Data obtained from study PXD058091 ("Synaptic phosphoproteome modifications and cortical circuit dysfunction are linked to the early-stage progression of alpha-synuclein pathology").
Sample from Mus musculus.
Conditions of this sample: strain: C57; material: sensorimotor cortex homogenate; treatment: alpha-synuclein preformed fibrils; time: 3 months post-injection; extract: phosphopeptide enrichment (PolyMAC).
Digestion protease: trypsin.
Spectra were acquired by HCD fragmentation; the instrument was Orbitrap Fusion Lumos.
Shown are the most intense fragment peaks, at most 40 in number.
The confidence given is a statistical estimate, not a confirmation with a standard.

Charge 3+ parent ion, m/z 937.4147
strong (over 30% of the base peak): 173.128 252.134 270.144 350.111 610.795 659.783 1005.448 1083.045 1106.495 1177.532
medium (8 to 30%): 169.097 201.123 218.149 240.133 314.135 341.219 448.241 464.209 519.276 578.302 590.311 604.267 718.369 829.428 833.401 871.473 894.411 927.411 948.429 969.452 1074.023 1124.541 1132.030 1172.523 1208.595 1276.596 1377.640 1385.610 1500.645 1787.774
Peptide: SLS[Phospho]VPTDSGVTSVDYDEEQKTSETR, uncertain, 45% / S[Phospho]LSVPTDSGVTSVDYDEEQKTSETR, uncertain, 40%
From protein: NHS-like protein 2 (Nhsl2, B1AXH1)
Location: 497-521
Taxon: Mus musculus
Peak annotations (top candidate): 173.128 a2 | 201.123 b2 | 270.144 b3-H3PO4 | 314.135 int. PTD | 350.111 b3-H2O | 894.411 y15^2 | 1005.448 b10-H2O | 1106.495 b11-H2O | 1172.523 y21^2 | 1385.610 y11 | 1500.645 y12 | 1787.774 y15